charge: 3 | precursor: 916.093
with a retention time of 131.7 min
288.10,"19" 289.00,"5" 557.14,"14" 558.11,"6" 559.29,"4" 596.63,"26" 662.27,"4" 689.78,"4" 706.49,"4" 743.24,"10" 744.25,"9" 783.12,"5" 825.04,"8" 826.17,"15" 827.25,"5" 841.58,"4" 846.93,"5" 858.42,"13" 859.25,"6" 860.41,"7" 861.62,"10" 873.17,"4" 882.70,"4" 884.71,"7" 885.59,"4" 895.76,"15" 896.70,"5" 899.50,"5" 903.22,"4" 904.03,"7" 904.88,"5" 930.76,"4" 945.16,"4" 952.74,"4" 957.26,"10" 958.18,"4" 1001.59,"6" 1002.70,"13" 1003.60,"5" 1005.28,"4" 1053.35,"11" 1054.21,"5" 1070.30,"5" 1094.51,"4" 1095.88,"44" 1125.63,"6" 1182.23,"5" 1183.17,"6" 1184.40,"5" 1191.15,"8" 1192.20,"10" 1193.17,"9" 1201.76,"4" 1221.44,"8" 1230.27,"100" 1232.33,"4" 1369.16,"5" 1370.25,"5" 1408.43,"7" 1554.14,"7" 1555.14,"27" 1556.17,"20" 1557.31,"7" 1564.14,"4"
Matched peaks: none made
Candidate peptides: no confident match

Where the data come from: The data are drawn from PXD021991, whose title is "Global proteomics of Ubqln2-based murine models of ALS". Species listed for the study: Homo sapiens and Mus musculus. The sample: material: hippocampus; tmt channels: Ubqln2 knockout and wild type littermates mixed; method: TMT10-plex SPS-MS3, Orbitrap Fusion; fraction: 5. The digestion used trypsin. Fragmentation by CID. The fragment scans are low resolution (about ±0.5 m/z).